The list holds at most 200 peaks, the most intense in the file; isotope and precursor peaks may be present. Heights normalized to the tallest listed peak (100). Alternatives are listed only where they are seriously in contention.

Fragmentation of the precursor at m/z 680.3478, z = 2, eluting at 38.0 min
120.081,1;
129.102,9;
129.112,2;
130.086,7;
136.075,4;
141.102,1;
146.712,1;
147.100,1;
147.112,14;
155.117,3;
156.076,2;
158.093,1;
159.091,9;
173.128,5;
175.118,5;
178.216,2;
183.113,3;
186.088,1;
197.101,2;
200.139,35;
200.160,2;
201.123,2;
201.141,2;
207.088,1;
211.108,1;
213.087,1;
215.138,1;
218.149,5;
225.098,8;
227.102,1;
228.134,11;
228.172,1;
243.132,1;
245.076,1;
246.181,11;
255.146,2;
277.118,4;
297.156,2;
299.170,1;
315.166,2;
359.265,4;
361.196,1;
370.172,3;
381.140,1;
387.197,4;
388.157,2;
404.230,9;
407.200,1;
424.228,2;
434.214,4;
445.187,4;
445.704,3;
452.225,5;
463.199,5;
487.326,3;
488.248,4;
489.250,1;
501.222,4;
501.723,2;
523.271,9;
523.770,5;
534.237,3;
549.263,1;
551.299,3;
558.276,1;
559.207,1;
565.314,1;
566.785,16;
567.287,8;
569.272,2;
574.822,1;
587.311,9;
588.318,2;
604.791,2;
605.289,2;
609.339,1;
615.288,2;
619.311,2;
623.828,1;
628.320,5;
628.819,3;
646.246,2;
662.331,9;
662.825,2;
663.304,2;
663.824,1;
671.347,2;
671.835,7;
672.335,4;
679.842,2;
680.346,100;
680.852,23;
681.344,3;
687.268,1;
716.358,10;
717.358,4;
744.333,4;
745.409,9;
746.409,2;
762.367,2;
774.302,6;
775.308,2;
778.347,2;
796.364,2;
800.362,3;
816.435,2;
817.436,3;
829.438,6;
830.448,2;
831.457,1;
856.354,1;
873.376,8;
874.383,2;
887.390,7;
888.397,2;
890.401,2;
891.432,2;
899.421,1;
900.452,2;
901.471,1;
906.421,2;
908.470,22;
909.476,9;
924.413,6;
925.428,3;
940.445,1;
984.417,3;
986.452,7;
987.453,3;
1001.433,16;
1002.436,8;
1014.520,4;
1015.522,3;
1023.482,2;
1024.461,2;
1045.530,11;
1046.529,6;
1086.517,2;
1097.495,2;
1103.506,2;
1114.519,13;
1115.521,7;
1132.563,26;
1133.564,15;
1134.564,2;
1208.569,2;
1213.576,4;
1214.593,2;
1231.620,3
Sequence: NISHYEEQLVK
Est. probability: 0.99
Mods: none; Molecular formula: C60H94N16O20; Theoretical neutral mass: 1358.6830 Da; Explained intensity: 66%; Backbone bonds with an ion: 9 of 10; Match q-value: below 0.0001; From protein: cAMP-dependent protein kinase type II-alpha regulatory subunit (PRKAR2A, P13861); Residues: 381-391; Species: Homo sapiens; Precursor neutral mass: 1358.681 Da
Annotated peaks:
129.10,y1-H2O
130.09,y1-NH3
136.08,Y immonium
147.11,y1
173.13,internal IS-CO
183.11,internal IS-H2O
197.10,internal SH-CO
200.14,a2
201.12,internal IS
201.14,a2 isotope
207.09,internal SH-H2O
211.11,b2-NH3
225.10,internal SH
228.13,b2
228.17,y2-H2O
246.18,y2
297.16,b3-H2O
315.17,b3
359.27,y3
424.23,a4
434.21,b4-H2O
452.23,b4
487.33,y4
501.22,b8^2+
501.72,b8^2+ isotope
523.27,y8^2+
523.77,y8^2+ isotope
558.28,y9-NH3^2+
566.79,y9^2+
567.29,y9^2+ isotope
615.29,b5
671.35,parent-H2O^2+
671.84,parent-NH3^2+
672.34,parent-NH3^2+ isotope
680.35,parent^2+
680.85,parent^2+ isotope
744.33,b6
745.41,y6
746.41,y6 isotope
856.35,b7-NH3
873.38,b7
874.38,b7 isotope
908.47,y7
909.48,y7 isotope
1001.43,b8
1002.44,b8 isotope
1045.53,y8
1046.53,y8 isotope
1086.52,a9
1097.50,b9-NH3
1114.52,b9
1115.52,b9 isotope
1132.56,y9
1133.56,y9 isotope
1134.56,y9 2nd isotope
1213.58,b10

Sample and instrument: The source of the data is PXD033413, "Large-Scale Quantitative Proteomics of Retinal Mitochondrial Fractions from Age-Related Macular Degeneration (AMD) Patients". The sample was sourced from Homo sapiens. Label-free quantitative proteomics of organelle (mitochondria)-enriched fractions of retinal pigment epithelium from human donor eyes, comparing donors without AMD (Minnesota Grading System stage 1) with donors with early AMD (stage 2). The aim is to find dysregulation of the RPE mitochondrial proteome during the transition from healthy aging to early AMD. The sample: material: retinal pigment epithelium, organelle-enriched fraction; clinical group: no AMD (Minnesota Grading System stage 1). The digesting enzyme was trypsin. The instrument was Orbitrap Fusion Lumos.